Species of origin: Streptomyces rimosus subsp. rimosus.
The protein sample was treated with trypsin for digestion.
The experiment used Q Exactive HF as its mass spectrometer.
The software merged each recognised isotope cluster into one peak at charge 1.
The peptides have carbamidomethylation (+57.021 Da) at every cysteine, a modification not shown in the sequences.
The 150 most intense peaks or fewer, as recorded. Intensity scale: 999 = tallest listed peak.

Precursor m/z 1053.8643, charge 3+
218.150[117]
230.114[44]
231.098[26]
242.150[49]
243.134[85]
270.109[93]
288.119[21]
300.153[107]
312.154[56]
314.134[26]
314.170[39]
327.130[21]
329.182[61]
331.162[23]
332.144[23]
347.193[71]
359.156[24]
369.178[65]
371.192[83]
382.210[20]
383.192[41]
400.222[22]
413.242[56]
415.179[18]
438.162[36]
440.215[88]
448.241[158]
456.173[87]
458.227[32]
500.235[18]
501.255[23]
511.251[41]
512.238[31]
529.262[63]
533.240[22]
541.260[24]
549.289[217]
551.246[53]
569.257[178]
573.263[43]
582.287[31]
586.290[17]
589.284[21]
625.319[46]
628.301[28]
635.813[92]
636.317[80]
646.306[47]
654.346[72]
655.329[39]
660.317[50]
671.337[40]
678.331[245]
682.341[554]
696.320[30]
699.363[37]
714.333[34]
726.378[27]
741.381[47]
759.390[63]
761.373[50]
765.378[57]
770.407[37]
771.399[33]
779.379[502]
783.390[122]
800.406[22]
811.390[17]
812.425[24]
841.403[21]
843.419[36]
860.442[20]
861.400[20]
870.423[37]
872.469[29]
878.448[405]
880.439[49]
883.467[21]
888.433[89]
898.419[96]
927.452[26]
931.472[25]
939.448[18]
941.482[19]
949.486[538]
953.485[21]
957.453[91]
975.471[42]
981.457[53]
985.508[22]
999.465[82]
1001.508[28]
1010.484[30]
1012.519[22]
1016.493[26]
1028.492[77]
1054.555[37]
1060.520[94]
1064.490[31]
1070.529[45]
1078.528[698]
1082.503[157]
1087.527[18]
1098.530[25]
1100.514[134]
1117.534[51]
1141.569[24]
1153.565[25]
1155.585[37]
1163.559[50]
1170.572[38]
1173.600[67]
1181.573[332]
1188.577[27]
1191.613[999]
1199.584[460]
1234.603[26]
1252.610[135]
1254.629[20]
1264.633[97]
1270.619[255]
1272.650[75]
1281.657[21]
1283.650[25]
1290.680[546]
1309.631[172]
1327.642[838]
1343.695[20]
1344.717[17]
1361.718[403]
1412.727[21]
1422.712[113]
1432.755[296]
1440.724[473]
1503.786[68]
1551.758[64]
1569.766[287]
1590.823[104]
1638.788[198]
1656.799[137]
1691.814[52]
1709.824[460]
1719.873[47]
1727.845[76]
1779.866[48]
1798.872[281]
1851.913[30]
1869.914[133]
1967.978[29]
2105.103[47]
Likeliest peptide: GPDGELITDTTVAGLESAAAVIEAVTETTEAK (prob. 0.90); alternatively PGDGELITDTTVAGLESAAAVIEAVTETTEAK (prob. 0.05)
Chemical formula: C134H223N33O54 | Monoisotopic mass: 3158.5718 Da | Precursor error: -0.2 ppm | Intensity explained: 81% | Source protein: 3-hydroxybutyryl-CoA dehydrogenase (mmgB2, A0ABY3YYY7) | Precursor neutral mass: 3158.571 Da | Order not shown by the fragments: G1-D3, A31-K32
Interpreted peaks (best match): 218.150 -> y2+ | 347.193 -> y3+ | 448.241 -> y4+ | 549.289 -> y5+ | 678.331 -> y6+ | 779.379 -> y7+ | 878.448 -> y8+ | 949.486 -> y9+ | 1078.528 -> y10+ | 1191.613 -> y11+ | 1290.680 -> y12+ | 1361.718 -> y13+ | 1432.755 -> y14+ | 1503.786 -> y15+ | 1590.823 -> y16+ | 1719.873 -> y17+ | 860.442 -> y17++ | 270.109 -> b3+ | 327.130 -> b4+ | 456.173 -> b5+ | 569.257 -> b6+ | 682.341 -> b7+ | 783.390 -> b8+ | 898.419 -> b9+ | 999.465 -> b10+ | 1100.514 -> b11+ | 1199.584 -> b12+ | 1270.619 -> b13+ | 1327.642 -> b14+ | 1440.724 -> b15+ | 1569.766 -> b16+ | 1656.799 -> b17+ | 1727.845 -> b18+ | 1798.872 -> b19+ | 1869.914 -> b20+ | 329.182 -> y3-H2O+ | 660.317 -> y6-H2O+ | 761.373 -> y7-H2O+ | 931.472 -> y9-H2O+ | 1060.520 -> y10-H2O+ | 1173.600 -> y11-H2O+ | 438.162 -> b5-H2O+ | 551.246 -> b6-H2O+ | 765.378 -> b8-H2O+ | 981.457 -> b10-H2O+ | 1082.503 -> b11-H2O+ | 1181.573 -> b12-H2O+ | 1252.610 -> b13-H2O+ | 1309.631 -> b14-H2O+ | 1422.712 -> b15-H2O+ | 1638.788 -> b17-H2O+ | 1709.824 -> b18-H2O+ | 1851.913 -> b20-H2O+ | 541.260 -> a6+ | 654.346 -> a7+ | 870.423 -> a9+ | 1412.727 -> a15+ | 230.114 -> internal SAA | 231.098 -> internal TE | 242.150 -> internal AGL | 243.134 -> internal EL | 288.119 -> internal ESA | 300.153 -> internal GEL | 314.134 -> internal TET-H2O | 314.170 -> internal IEA | 332.144 -> internal TET | 359.156 -> internal ESAA | 371.192 -> internal AGLE | 413.242 -> internal GELI | 512.238 -> internal PDGEL | 625.319 -> internal PDGELI